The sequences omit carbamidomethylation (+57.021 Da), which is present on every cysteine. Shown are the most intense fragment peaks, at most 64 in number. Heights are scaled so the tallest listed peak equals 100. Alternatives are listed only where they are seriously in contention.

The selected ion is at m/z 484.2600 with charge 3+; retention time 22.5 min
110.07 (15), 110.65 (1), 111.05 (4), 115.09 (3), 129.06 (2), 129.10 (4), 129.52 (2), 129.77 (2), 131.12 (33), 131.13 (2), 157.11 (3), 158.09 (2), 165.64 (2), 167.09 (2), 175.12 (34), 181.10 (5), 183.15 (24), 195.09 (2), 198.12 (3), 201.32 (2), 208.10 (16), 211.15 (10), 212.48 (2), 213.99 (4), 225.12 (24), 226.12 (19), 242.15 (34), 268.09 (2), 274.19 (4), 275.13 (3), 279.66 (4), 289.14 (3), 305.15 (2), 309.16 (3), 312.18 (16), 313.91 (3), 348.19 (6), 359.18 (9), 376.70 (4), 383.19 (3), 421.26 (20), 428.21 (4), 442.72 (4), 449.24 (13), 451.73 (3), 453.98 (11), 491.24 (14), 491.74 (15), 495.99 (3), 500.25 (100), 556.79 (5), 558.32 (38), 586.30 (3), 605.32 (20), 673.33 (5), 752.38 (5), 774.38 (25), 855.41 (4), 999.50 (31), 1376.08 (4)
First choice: LQPLPQTSHHHR
Conf.: 0.90
Chemical formula: C63H99N23O17
Calculated monoisotopic mass: 1449.7589 Da
Explained intensity: 66%
Cleavages seen: 10 of 11
Protein: Insulin-like 3 (INSL3, P51460)
Residues whose order the peaks leave open: L1-Q2
Assignments:
- y8++, 500.25
- y1, 175.12
- b2, 242.15
- y8, 999.50
- y6, 774.38
- y3++, 225.12
- PL-CO internal, 183.15
- y10++, 605.32
- QP internal, 226.12
- y2, 312.18
- y8-H2O++ isotope, 491.74
- immonium H, 110.07
- y8-H2O++, 491.24
- y3, 449.24
- PL internal, 211.15
- y5, 673.33
- y9++, 556.79
- y7-H2O++, 442.72
- y4, 586.30
- QP-CO internal, 198.12
- y7++, 451.73
- HH internal, 275.13
- y1-H2O, 157.11
- y1-NH3, 158.09

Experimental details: The sample was sourced from Homo sapiens. MS2 fragmentation method: HCD.